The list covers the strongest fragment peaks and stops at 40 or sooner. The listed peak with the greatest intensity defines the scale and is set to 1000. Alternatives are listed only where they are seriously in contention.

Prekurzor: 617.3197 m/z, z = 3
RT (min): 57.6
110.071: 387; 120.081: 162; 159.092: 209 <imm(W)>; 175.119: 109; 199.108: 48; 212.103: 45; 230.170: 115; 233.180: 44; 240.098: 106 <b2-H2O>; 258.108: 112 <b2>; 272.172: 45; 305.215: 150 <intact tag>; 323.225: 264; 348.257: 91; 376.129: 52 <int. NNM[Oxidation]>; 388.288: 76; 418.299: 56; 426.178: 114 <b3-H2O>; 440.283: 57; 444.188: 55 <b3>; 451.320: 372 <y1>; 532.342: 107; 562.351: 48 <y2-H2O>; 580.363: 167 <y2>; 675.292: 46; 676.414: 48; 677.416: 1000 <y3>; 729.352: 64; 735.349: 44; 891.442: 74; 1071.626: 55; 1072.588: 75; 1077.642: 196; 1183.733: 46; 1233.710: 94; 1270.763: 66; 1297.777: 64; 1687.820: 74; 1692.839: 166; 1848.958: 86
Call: EQWLNNM[Oxidation]QIPEK[TMTpro], 85%
PTMs: oxidation on M7 and a TMTpro tag on K12
Chemical formula: C75[13C]7H129N19[15N]2O25S
Monoisotopic mass: 1848.9365 Da
Explained intensity: 46%
Bond coverage: 5 of 11
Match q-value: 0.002
From protein: Spectrin beta chain (Sptbn1, A6JQC5)
Species: Rattus norvegicus
Residues whose order the peaks leave open: E1-Q2, L4-I9

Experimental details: The material is from Rattus norvegicus. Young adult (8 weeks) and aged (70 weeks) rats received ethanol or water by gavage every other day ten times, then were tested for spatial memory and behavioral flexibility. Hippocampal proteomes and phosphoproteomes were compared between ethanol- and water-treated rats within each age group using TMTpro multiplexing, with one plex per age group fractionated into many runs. The protein sample was treated with trypsin for digestion. Which instrument? Q Exactive HF.